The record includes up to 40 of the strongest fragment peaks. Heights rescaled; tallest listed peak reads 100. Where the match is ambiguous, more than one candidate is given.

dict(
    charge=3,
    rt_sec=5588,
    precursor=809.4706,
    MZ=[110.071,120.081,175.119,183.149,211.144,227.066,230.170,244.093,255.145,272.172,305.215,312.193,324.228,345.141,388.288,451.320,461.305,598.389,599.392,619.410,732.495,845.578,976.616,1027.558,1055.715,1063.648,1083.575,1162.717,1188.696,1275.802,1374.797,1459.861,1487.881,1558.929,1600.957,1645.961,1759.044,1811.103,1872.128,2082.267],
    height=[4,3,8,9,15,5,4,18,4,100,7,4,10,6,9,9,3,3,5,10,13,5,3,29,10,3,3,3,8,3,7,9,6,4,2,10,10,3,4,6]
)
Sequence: DQTPLILSVK[TMTpro]PSFLVPDPR (99%)
Modified residues: a TMTpro tag on K10
Formula: C106[13C]7H185N25[15N]2O31
Mass error: -0.2 ppm
Intensity explained: 76%
Backbone bonds with an ion: 10 of 18
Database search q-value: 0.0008
Neutral mass: 2425.390 Da
Assigned peaks: 175.119 [y1] | 272.172 [y2] | 1027.558 [y9] | 1459.861 [y10] | 1558.929 [y11] | 1645.961 [y12] | 1759.044 [y13] | 1872.128 [y14] | 2082.267 [y16] | 244.093 [b2] | 345.141 [b3] | 255.145 [y2-NH3] | 227.066 [b2-NH3] | 183.149 [PL-CO internal] | 211.144 [PL internal] | 312.193 [TPL internal] | 324.228 [PLI internal] | 619.410 [SVK[TMTpro] internal] | 732.495 [LSVK[TMTpro] internal] | 120.081 [immonium F] | 305.215 [cleaved tag]

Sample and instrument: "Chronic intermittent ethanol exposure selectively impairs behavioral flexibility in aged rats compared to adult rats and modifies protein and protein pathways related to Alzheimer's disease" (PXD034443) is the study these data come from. This one is from Rattus norvegicus. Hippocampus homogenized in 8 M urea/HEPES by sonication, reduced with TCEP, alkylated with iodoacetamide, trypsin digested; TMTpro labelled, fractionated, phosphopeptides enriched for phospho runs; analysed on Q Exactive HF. Experimental condition: material: hippocampus; time: young adult (8 weeks old at start); tmt mix: ethanol gavage and water gavage rats; fraction: 11. Digestion of the proteins employed trypsin. Acquisition was done on Q Exactive HF.